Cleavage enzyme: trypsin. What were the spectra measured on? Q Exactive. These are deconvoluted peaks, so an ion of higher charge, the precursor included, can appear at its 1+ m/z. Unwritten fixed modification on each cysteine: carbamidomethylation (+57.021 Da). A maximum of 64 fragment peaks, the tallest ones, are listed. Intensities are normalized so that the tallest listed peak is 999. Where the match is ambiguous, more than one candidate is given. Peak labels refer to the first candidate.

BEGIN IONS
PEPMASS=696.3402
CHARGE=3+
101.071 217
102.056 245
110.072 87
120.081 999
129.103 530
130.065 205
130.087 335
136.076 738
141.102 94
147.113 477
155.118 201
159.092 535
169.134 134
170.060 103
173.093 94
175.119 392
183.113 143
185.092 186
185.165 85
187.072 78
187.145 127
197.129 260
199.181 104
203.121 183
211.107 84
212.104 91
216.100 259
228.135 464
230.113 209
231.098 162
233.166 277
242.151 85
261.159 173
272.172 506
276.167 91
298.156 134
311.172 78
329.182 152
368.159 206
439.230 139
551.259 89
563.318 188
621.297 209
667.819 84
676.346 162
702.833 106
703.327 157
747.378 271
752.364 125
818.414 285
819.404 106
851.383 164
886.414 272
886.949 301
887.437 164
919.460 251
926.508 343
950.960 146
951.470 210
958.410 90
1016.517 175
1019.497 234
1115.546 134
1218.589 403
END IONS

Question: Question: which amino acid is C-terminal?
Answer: The residue is arginine (R).

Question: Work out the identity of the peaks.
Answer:
101.071  immonium Q
102.056  immonium E
159.092  immonium W
175.119  y1
676.346  y5
747.378  y6
818.414  y7
919.460  y8
950.960  y16²⁺
951.470  y16²⁺ 13C
958.410  b7
1016.517  y9

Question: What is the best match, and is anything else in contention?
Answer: WEEMRPELPTAAELQMR
Chance of being right: 99%

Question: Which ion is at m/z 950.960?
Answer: Peak m/z 950.960 -> y16²⁺: the last 16 residues (EEMRPELPTAAELQMR), charge 2+.

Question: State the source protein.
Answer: Phosphatidylinositol 4-phosphate 5-kinase (Tb07.21H15.560, Q57XR1), residues 128 to 144.

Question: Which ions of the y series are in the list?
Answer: y1, y5, y6, y7, y8, y9 and y16.

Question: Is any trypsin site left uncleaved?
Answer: No.